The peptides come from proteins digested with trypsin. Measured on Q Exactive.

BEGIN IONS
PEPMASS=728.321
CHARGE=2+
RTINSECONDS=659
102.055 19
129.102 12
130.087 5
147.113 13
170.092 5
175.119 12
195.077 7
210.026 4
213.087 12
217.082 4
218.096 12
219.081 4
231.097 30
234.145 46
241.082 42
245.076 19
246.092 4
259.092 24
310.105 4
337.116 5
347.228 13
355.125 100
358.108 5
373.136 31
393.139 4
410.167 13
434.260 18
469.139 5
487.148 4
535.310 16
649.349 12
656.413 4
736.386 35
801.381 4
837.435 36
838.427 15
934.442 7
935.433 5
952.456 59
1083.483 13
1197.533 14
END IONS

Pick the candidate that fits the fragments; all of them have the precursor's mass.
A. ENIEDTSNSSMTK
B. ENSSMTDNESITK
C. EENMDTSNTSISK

It is C, EENMDTSNTSISK. For the b and y ions, the match counts are 1 for A, 1 for B and 13 for C.

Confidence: confident
Assignments:
a1	102.055
y1-H2O	129.102
y1-NH3	130.087
y1	147.113
int(DT)	217.082
int(NM-CO)	218.096
a2	231.097
y2	234.145
b2-H2O	241.082
int(NM)	246.092
b2	259.092
y3	347.228
b3-H2O	355.125
b3	373.136
y4	434.260
b4-NH3	487.148
y5	535.310
y6	649.349
y7	736.386
y8	837.435
y9-H2O	934.442
y9-NH3	935.433
y9	952.456
y10	1083.483
y11	1197.533